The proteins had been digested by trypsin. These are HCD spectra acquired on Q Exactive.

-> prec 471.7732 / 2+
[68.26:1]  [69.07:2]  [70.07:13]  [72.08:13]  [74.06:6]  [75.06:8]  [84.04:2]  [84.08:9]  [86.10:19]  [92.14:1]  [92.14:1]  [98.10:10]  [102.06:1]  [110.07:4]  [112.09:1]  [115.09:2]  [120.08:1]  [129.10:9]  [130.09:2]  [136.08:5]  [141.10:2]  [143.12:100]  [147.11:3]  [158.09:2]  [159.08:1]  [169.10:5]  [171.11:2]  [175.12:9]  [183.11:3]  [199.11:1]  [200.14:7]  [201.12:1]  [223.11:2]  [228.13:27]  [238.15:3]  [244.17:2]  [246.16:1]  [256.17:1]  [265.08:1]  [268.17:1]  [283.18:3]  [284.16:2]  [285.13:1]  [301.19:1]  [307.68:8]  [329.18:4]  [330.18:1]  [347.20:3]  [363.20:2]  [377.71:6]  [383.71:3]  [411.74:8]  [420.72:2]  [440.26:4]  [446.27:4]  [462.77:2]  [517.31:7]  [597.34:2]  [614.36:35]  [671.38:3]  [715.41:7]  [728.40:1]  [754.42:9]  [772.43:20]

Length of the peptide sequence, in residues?
The peptide is 9 residues long.

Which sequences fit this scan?
(+57.02)-IGTPAVTAR (very likely)

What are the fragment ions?
70.07,imm. P
72.08,imm. V
74.06,imm. T
86.10,imm. L/I
112.09,imm. R-NH3
141.10,internal PA-CO
143.12,a1
158.09,y1-NH3
159.08,internal GT
169.10,internal PA
171.11,b1
175.12,y1
183.11,internal VT-H2O
199.11,internal TP
200.14,a2
201.12,internal VT
228.13,b2
246.16,y2
268.17,internal PAV
301.19,a3
307.68,y6(2+)
329.18,b3
330.18,y3-NH3
347.20,y3
377.71,y8-H2O(2+)
446.27,y4
462.77,prec-H2O(2+)
517.31,y5
597.34,y6-NH3
614.36,y6
715.41,y7
754.42,y8-H2O
772.43,y8

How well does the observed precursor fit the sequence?
m/z (calc) = 471.7720; error = +2.6 ppm.

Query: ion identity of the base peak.
The peak at m/z 143.12 belongs to a1, i.e. the first residue (I), charge 1+, minus CO.

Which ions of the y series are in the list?
y1, y2, y3, y4, y5, y6, y7 and y8.

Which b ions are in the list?
b1, b2 and b3.